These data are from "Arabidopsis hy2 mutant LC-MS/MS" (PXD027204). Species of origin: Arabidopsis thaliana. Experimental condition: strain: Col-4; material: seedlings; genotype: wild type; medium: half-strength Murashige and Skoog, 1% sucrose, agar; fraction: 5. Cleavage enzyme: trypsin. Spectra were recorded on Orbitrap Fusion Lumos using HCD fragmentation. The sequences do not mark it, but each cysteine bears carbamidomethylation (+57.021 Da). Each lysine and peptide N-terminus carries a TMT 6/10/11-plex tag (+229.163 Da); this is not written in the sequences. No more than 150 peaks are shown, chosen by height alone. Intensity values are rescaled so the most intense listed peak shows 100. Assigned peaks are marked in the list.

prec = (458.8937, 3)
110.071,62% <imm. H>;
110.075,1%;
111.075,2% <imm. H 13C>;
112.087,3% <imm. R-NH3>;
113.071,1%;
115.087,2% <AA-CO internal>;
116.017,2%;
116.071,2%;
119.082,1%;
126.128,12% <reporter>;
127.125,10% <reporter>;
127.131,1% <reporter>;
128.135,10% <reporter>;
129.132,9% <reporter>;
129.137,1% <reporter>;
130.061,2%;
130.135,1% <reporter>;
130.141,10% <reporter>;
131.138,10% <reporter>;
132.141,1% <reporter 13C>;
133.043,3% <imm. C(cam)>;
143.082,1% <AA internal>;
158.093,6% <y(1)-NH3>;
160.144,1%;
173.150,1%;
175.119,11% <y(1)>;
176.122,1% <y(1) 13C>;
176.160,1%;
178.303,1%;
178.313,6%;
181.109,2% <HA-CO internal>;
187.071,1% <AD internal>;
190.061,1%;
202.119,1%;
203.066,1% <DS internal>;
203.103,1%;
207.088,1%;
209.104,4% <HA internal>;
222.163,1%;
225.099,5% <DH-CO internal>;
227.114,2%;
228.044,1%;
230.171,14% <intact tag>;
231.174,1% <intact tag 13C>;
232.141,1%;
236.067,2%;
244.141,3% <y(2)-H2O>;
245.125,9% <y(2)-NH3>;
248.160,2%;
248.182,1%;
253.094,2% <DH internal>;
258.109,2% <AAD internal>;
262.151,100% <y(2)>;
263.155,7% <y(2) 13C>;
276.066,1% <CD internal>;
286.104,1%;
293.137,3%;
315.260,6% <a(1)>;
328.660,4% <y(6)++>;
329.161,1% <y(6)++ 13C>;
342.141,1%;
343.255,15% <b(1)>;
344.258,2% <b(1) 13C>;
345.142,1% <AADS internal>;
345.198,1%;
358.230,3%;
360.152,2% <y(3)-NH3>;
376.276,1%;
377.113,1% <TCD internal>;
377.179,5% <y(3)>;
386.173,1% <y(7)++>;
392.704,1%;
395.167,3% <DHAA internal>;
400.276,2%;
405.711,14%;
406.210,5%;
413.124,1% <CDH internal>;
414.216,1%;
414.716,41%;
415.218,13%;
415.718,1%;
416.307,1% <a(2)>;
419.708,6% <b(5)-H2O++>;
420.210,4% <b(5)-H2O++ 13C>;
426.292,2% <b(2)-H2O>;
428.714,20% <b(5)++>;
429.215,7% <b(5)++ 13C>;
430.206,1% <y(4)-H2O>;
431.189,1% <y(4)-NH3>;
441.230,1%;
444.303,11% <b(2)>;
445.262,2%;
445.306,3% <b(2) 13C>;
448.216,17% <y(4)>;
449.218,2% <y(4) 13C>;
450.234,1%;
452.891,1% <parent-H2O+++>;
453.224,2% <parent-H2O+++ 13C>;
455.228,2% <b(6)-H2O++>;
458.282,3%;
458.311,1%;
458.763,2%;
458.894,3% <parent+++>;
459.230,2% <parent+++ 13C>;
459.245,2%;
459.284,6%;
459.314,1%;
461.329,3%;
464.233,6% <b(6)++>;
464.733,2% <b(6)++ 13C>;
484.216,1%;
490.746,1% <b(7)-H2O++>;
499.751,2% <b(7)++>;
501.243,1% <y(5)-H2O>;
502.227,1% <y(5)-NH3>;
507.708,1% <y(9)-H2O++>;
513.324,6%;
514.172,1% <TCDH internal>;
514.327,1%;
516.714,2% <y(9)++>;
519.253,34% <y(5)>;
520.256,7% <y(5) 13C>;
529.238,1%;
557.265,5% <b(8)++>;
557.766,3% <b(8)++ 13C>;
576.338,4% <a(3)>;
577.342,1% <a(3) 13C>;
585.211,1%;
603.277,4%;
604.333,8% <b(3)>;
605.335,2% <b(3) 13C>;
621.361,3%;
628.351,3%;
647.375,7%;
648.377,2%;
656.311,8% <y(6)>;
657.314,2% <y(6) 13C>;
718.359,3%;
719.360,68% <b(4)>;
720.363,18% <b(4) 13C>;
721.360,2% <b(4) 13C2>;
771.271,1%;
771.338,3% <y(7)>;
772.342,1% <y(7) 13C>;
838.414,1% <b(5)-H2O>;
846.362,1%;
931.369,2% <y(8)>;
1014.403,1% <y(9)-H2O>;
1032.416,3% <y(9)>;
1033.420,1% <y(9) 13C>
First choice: ITCDHAADSR
Estimated confidence: 99%
Molecular formula: C52[13C]4H92N17[15N]O20S; Calculated mass: 1373.6561 Da; Mass error: +2.3 ppm; Matched intensity: 78%; Bonds covered: 9 of 9; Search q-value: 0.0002; Neutral mass: 1373.659 Da